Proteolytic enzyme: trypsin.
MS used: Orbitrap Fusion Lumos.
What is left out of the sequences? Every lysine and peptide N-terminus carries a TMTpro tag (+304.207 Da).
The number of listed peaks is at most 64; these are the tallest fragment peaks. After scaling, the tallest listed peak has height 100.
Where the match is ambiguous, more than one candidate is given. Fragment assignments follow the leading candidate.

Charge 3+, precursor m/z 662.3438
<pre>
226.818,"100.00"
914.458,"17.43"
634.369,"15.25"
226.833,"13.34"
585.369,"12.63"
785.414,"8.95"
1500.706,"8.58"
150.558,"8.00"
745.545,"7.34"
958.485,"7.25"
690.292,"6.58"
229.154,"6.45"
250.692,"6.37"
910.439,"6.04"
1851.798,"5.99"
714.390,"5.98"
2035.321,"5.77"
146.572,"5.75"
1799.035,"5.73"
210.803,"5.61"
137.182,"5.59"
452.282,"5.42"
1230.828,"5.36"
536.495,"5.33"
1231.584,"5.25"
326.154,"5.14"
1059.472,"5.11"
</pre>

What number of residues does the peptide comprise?
14 residues in total.

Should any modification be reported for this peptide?
Nope.

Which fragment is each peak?
229.154	y2
452.282	b1
585.369	y5
785.414	b4
914.458	b5
958.485	y8

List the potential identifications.
- FFDAELDEESIRPI 99%

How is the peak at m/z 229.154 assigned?
mz=229.154; ion=y2; description=the last 2 residues (PI), charge 1+

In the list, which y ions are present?
y2, y5 and y8.